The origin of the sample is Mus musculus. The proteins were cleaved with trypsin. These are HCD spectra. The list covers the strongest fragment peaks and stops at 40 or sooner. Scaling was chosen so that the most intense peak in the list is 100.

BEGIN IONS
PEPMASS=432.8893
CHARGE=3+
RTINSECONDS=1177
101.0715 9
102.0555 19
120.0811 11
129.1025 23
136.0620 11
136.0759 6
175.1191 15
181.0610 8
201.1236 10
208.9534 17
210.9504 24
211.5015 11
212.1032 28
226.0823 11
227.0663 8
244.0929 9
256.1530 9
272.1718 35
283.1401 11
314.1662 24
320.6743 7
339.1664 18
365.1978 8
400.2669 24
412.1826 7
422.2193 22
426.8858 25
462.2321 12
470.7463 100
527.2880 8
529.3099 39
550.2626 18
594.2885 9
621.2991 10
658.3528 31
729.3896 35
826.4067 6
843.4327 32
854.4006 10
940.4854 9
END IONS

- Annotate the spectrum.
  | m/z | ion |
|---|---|
| 175.12 | y(1) |
| 272.17 | y(2) |
| 400.27 | y(3) |
| 529.31 | y(4) |
| 658.35 | y(5) |
| 729.39 | y(6) |
| 365.20 | y(6) 2+ |
| 843.43 | y(7) |
| 422.22 | y(7) 2+ |
| 940.49 | y(8) |
| 470.75 | y(8) 2+ |
| 314.17 | y(8) 3+ |
| 527.29 | y(9) 2+ |
| 244.09 | b(2) |
| 256.15 | y(4)-H2O 2+ |
| 320.67 | y(5)-H2O 2+ |
| 826.41 | y(7)-NH3 |
| 462.23 | y(8)-NH3 2+ |
| 226.08 | b(2)-H2O |
| 227.07 | b(2)-NH3 |
| 339.17 | b(3)-H2O |
| 550.26 | b(5)-H2O |
| 621.30 | b(6)-H2O |
| 101.07 | a(1) |
| 426.89 | parent-H2O 3+ |
| 212.10 | internal PN |
| 283.14 | internal PNA |
| 412.18 | internal PNAE |
| 102.06 | imm(E) |

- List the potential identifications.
  1) QDLPNAEEKPR	99%